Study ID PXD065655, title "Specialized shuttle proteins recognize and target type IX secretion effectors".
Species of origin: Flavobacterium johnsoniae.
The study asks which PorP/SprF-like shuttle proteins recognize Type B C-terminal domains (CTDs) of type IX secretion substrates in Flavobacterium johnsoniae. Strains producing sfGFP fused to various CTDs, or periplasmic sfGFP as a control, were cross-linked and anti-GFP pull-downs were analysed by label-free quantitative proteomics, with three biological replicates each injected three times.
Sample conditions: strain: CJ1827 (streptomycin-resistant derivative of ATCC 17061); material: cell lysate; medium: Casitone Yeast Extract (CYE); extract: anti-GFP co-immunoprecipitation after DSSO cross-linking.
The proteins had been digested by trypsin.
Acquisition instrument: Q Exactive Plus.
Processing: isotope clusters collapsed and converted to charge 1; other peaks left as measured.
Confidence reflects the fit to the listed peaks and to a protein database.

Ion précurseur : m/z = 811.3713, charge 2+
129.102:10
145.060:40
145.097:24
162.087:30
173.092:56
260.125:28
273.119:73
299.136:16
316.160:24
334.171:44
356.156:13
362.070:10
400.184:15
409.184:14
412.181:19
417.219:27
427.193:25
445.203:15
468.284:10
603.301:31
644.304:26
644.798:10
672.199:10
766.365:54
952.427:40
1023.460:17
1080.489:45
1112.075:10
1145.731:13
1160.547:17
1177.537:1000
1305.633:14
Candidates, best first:
#1 TASGQPGAE[Carbamidomethyl]YWQNR (0.90)
PTMs: carbamidomethylation on E9; Cleavages seen: 9 of 13; From protein: Peptidase M1 membrane alanine aminopeptidase domain-containing protein (SAMN05444388_104142, A0A1M5MDU4); Protein positions: 58-71; Organism: Flavobacterium johnsoniae; Neutral mass: 1620.728 Da
Fragment assignments: 145.060 SG internal, 145.097 a(2), 173.092 b(2), 260.125 b(3), 273.119 SGQ internal, 299.136 b(4)-H2O, 412.181 PGAE[Carbamidomethyl] internal, 417.219 y(3), 427.193 b(5)-H2O, 445.203 b(5), 603.301 y(4), 644.304 y(10)-H2O++, 644.798 y(10)-NH3++, 766.365 y(5), 952.427 y(6), 1023.460 y(7), 1080.489 y(8), 1177.537 y(9)